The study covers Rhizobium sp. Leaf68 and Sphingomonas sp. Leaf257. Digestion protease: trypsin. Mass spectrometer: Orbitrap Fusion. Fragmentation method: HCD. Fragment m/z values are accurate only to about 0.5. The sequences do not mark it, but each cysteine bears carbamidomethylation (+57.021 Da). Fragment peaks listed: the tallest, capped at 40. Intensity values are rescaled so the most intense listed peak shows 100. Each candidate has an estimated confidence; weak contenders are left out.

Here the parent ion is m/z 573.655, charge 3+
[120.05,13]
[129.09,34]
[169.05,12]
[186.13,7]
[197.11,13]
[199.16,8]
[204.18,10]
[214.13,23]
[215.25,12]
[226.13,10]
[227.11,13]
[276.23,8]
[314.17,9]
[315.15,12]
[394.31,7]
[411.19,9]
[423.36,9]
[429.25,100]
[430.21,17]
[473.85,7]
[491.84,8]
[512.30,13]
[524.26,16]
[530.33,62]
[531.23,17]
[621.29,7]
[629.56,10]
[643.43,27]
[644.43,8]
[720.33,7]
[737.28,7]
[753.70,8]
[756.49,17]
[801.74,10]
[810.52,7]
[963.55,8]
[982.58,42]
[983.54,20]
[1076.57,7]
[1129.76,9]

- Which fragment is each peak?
  immonium F at 120.05; y1-H2O at 129.09; b2-NH3 at 197.11; y2 at 204.18; b2 at 214.13; y3-H2O at 314.17; b3 at 315.15; y4-H2O at 411.19; y4 at 429.25; y4 isotope at 430.21; y9++ at 491.84; y5-H2O at 512.30; y5 at 530.33; y5 isotope at 531.23; y11++ at 629.56; y6 at 643.43; y6 isotope at 644.43; b6-NH3 at 720.33; b6 at 737.28; y13++ at 753.70; y7 at 756.49; y14++ at 810.52; b8 at 963.55; y9 at 982.58; y9 isotope at 983.54; b9 at 1076.57; y10 at 1129.76

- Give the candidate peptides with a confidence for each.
  VNTFKFPELITPQGK [high]

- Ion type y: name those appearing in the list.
  y2, y4, y5, y6, y7, y9, y10, y11, y13 and y14.

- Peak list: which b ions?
  b2, b3, b6, b8 and b9.

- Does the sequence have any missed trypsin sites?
  Cleavage was missed after K5, for a total of 1.